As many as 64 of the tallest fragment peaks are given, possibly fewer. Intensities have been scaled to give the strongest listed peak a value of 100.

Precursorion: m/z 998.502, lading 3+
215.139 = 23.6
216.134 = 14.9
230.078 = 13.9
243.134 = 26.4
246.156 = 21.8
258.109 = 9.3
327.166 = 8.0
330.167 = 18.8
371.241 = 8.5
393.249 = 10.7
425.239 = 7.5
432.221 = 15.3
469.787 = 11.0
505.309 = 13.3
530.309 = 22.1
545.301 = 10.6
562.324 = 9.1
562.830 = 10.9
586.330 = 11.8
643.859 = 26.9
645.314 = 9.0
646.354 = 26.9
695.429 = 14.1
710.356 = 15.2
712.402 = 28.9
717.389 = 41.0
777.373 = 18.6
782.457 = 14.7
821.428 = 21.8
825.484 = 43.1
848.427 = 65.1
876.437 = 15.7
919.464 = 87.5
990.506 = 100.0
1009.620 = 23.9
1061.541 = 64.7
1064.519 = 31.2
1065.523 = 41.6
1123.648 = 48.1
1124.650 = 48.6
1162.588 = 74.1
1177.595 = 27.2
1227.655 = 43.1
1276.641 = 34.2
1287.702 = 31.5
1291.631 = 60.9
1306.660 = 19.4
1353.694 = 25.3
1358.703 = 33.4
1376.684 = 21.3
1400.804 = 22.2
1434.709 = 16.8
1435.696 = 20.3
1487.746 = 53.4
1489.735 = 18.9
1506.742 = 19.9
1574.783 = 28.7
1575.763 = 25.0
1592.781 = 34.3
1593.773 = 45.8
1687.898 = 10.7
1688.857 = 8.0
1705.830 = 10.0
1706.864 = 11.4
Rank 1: LESLSDLERALMESKETAAAMATLGEAR
Assignment confidence: very strong
Not ruled out: none
Monoisotopic mass: 2992.4845 Da; Intensity explained: 53%; Bonds covered: 18 of 27; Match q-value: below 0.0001; Measured neutral mass: 2992.484 Da; Order not shown by the fragments: L1-E2, L4-D6, L7-L11, G25-E26, A27-R28
Marked peaks: 246.156 y2; 432.221 y4; 545.301 y5; 646.354 y6; 717.389 y7; 848.427 y8; 919.464 y9; 990.506 y10; 1061.541 y11; 1162.588 y12; 1291.631 y13; 710.356 y14^2; 1506.742 y15; 243.134 b2; 330.167 b3; 645.314 b6; 1227.655 b11; 1358.703 b12; 1487.746 b13; 1574.783 b14; 1489.735 y15-NH3; 425.239 b4-H2O; 1064.519 b20-H2O^2; 215.139 a2; 216.134 int(SK); 258.109 int(GEA)
Looks chimeric with: ERVVLDILANYLSAEQLQDYQHFVK/3 at m/z 997.86, with 393.249 y3; 530.309 y4; 712.402 b6; 821.428 y6; 825.484 b7; 1123.648 b10; 1177.595 y9; 1434.709 y11; 1592.781 y13

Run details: The sample was obtained from Mus musculus. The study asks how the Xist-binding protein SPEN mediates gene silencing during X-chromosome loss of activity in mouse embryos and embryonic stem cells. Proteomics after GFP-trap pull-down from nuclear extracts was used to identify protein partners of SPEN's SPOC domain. Conditions of this sample: material: nuclear extract; extract: GFP-trap immunoprecipitate. Proteolytic enzyme: trypsin. Mass spectrometer Q Exactive HF-X, fragmentation HCD.